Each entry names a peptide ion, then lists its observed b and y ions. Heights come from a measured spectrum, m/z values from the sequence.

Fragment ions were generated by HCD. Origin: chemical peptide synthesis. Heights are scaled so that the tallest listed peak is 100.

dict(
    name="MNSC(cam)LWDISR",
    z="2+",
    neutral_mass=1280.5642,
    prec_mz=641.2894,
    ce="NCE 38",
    mzs=[676.341, 375.235, 1036.488, 789.425, 490.262, 246.091, 949.456, 175.119, 333.123, 262.151, 1150.531],
    intensities=[100.0, 82.0, 79.0, 63.0, 49.0, 37.0, 33.0, 30.0, 30.0, 22.0, 22.0],
    annotation=["y5", "y3", "y8", "y6", "y4", "b2", "y7", "y1", "b3", "y2", "y9"]
)

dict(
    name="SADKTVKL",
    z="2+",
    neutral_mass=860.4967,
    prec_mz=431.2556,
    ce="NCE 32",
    mzs=[159.076, 260.197, 703.435, 503.246, 132.102, 602.314, 402.198, 588.408, 387.740, 460.313, 352.221, 274.103, 359.265, 774.472, 294.708, 365.708],
    intensities=[100.0, 81.4, 69.8, 62.8, 60.4, 58.2, 37.2, 32.6, 30.2, 30.2, 23.3, 20.9, 14.0, 14.0, 9.3, 4.7],
    annotation=["b2", "y2", "y6", "b5", "y1", "b6", "b4", "y5", "y7++", "y4", "y6++", "b3", "y3", "y7", "y5++", "b7++"]
)

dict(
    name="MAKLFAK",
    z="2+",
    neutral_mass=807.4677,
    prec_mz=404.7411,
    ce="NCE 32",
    mzs=[365.218, 677.434, 478.302, 147.113, 218.150, 606.397, 203.085, 444.264, 339.221, 303.702, 331.180, 591.332, 662.369],
    intensities=[100.0, 90.0, 80.0, 79.0, 70.0, 59.0, 24.0, 24.0, 15.0, 14.0, 10.0, 10.0, 8.0],
    annotation=["y3", "y6", "y4", "y1", "y2", "y5", "b2", "b4", "y6++", "y5++", "b3", "b5", "b6"]
)

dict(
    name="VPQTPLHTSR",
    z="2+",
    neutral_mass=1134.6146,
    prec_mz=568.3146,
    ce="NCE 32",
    mzs=[518.780, 710.394, 811.442, 939.501, 197.128, 500.258, 426.235, 1036.553, 355.701, 363.199, 325.187, 406.225, 470.254, 175.119, 307.174, 613.342, 262.151],
    intensities=[100.0, 76.0, 41.0, 26.0, 9.0, 8.0, 7.0, 7.0, 6.0, 6.0, 4.0, 4.0, 4.0, 3.0, 3.0, 3.0, 2.0],
    annotation=["y9++", "y6", "y7", "y8", "b2", "y4", "b4", "y9", "y6++", "y3", "b3", "y7++", "y8++", "y1", "y5++", "y5", "y2"]
)

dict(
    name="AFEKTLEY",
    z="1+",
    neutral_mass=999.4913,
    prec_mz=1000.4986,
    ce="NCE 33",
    mzs=[577.298, 219.113, 348.155, 476.250, 819.425, 690.382, 653.350, 782.393],
    intensities=[100.0, 74.0, 45.0, 43.0, 37.0, 35.0, 34.0, 11.0],
    annotation=["b5", "b2", "b3", "b4", "b7", "b6", "y5", "y6"]
)

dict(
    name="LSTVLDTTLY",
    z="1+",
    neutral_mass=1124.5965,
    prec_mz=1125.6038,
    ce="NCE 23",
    mzs=[944.530, 831.446, 730.398, 629.350, 514.324, 725.372, 401.239, 612.288, 824.440, 925.488, 295.165, 302.171, 497.261, 396.213],
    intensities=[100.0, 97.9, 68.8, 56.2, 39.6, 33.3, 31.2, 10.4, 8.3, 6.2, 4.2, 4.2, 4.2, 2.1],
    annotation=["b9", "b8", "b7", "b6", "b5", "y6", "b4", "y5", "y7", "y8", "y2", "b3", "y4", "y3"]
)

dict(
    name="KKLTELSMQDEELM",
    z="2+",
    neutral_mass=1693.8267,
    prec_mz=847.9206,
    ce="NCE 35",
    mzs=[150.058, 263.142, 587.810, 713.456, 257.197, 370.281, 600.372, 716.853, 652.332, 800.488, 931.528, 471.329, 1174.614, 1059.587, 1432.699, 530.297, 1303.656, 773.395, 466.268, 392.185, 400.747],
    intensities=[100.0, 94.0, 46.0, 46.0, 32.0, 31.0, 31.0, 31.0, 28.0, 23.0, 21.0, 18.0, 18.0, 16.0, 10.0, 9.0, 9.0, 8.0, 3.0, 2.0, 2.0],
    annotation=["y1", "y2", "b10++", "b6", "b2", "b3", "b5", "b12++", "b11++", "b7", "b8", "b4", "b10", "b9", "b12", "b9++", "b11", "b13++", "b8++", "y3", "b7++"]
)

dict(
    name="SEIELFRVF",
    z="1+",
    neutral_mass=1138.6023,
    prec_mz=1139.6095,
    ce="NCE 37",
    mzs=[217.082, 459.209, 330.166, 875.462, 681.408, 923.535, 572.293, 421.256, 568.324, 265.155, 974.531, 810.451, 166.086],
    intensities=[100.0, 100.0, 84.0, 39.0, 32.0, 29.0, 22.0, 14.0, 10.0, 9.0, 6.0, 4.0, 3.0],
    annotation=["b2", "b4", "b3", "b7", "y5", "y7", "b5", "y3", "y4", "y2", "b8", "y6", "y1"]
)

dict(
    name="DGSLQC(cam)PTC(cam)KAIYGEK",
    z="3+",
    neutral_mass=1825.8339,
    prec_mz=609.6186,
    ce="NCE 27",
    mzs=[663.813, 727.842, 784.384, 609.324, 583.797, 260.088, 827.900, 173.056, 1166.587, 496.240, 680.361, 856.411, 333.177, 147.113, 373.172, 501.230, 535.271, 484.747, 661.261, 776.350, 808.456, 968.487, 1069.535, 1326.618],
    intensities=[100.0, 81.0, 56.0, 39.0, 35.0, 33.0, 23.0, 15.0, 13.0, 8.0, 7.0, 6.0, 5.0, 4.0, 4.0, 4.0, 4.0, 2.0, 2.0, 2.0, 2.0, 2.0, 2.0, 2.0],
    annotation=["y11++", "y12++", "y13++", "y5", "y10++", "b3", "y14++", "b2", "y10", "y4", "y6", "y15++", "y3", "y1", "b4", "b5", "y9++", "y8++", "b6", "b14++", "y7", "y8", "y9", "y11"]
)